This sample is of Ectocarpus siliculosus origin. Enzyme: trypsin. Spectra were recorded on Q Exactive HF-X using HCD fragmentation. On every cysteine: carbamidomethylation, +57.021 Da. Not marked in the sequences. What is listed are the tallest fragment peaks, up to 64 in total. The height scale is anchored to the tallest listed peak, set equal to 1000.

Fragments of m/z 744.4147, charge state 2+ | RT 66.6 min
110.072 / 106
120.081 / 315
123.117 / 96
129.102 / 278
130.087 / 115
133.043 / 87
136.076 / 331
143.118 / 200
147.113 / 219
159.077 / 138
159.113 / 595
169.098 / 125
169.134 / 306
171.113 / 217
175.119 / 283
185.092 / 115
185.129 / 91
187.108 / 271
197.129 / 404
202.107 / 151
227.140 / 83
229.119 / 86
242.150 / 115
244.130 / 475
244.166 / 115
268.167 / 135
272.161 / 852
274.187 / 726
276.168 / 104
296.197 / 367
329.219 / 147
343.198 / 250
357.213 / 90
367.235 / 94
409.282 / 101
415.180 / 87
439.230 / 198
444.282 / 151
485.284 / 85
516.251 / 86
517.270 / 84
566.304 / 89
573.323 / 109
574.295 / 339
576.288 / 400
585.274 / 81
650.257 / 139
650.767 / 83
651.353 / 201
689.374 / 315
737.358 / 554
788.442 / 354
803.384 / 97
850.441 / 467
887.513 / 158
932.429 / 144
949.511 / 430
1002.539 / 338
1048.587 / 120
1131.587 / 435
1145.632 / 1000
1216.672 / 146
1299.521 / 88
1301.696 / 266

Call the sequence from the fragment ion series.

The precursor is at m/z 744.4147, its charge is 2+, and its neutral mass is 1486.815 Da.

Reading the y ions from the C-terminus, with water plus a proton (19.018) as the start:
y1 175.119: +156.101 = R
y2 274.187: +99.068 = V
y? 517.270: +243.083 = a gap consistent with D + Q, or E + N, or G + W
y? 574.295: +57.025 = G
y? 737.358: +163.063 = Y
y? 850.441: +113.083 = L/I
y? 949.511: +99.070 = V
y? 1048.587: +99.076 = V
y? 1145.632: +97.045 = P
y? 1216.672: +71.040 = A
Delta (MH+ - last y): 271.15 = an unresolved gap

b ladder from the N-terminus, baseline proton = 1.007:
b2 159.077: +158.070 = a gap consistent with A + S, or G + T
b3 272.161: +113.084 = L/I
b4 343.198: +71.037 = A

Partial sequence: <gap 158.070>LAPVVLYG<gap 243.083>VR. Read L as L or I.

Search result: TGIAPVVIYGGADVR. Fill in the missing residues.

158.070 = TG (calculated 158.069)
243.083 = GAD (calculated 243.086)
Its calculated mass is 1486.814 Da, and the precursor gives 1486.815.

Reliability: 99%
Peak assignments: y1 at 175.119, y2 at 274.187, y5 at 517.270, y6 at 574.295, y7 at 737.358, y8 at 850.441, y9 at 949.511, y10 at 1048.587, y11 at 1145.632, y11(2+) at 573.323, y12 at 1216.672, b2 at 159.077, b3 at 272.161, b4 at 343.198, a3 at 244.166, int(GIA) at 242.150, int(APV) at 268.167, int(PVV) at 296.197, int(APVV) at 367.235, int(PVVI) at 409.282, imm(Y) at 136.076
Further peaks fit a co-eluting peptide: SVGLEDVVLHYTR [z=2] - b2 at 187.108, b3 at 244.130, y2 at 276.168, b4 at 357.213, y3 at 439.230, y4 at 576.288, y5 at 689.374, y6 at 788.442, y7 at 887.513, y8 at 1002.539, y9 at 1131.587